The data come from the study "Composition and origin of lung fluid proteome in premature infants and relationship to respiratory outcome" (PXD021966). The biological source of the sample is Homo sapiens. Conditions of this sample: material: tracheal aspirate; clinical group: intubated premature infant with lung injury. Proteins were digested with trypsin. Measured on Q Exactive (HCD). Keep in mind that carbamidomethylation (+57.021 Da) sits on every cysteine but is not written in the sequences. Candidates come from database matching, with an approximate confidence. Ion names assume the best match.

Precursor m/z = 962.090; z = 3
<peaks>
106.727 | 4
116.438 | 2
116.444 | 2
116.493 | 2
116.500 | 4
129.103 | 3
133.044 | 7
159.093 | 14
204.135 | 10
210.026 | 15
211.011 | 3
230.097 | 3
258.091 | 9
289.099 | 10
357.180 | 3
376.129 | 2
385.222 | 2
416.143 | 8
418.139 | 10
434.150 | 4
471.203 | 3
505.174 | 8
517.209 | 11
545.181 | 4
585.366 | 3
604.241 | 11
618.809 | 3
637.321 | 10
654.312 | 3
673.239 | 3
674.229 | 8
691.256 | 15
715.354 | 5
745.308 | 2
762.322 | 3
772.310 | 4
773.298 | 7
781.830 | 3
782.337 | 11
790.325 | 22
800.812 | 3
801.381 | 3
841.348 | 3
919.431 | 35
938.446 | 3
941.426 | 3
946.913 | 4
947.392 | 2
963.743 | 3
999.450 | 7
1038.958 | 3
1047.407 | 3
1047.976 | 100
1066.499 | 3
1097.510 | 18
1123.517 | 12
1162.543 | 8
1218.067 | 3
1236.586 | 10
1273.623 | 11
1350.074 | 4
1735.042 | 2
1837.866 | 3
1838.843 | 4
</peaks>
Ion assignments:
- 1047.976: y20 2+
- 919.431: y18 2+
- 790.325: b6
- 1097.510: y21 2+
- 691.256: b5
- 159.093: Imm-W
- 1123.517: y11
- 517.209: int(CQEV)
- 418.139: int(CQE)
- 1236.586: y12
- 289.099: int(CQ)
- 204.135: y2
- 258.091: int(PC)
- 674.229: b5-NH3
- 416.143: b3-H2O
- 505.174: int(SCQE)
- 999.450: y19 2+
- 133.044: Imm-C(cam)
- 773.298: b6-NH3
- 434.150: b3
- 772.310: b6-H2O
- 545.181: b4-NH3
- 1066.499: y10
- 1837.866: y18
- 801.381: y7
- 762.322: a6
- 357.180: int(QEV)
- 654.312: y6
- 938.446: y8
- 129.103: y1-H2O
- 618.809: y12 2+
- 1038.958: y20-H2O 2+
- 673.239: b5-H2O
- 230.097: int(PC-CO)
- 1047.407: b8
- 376.129: int(SCQ)
Top hit: WSCQEVPCPGTCSVLGGAHFSTFDGK - 90%
Modifications: only the fixed ones
Bonds covered: 12 of 25
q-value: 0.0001
From protein: Mucin-5AC (MUC5AC, P98088)
Location: 423-448
Precursor neutral mass: 2883.248 Da
Stretches of unproven order: W1-C3, Q4-E5, P9-V14, G17-A18, S21-D24, G25-K26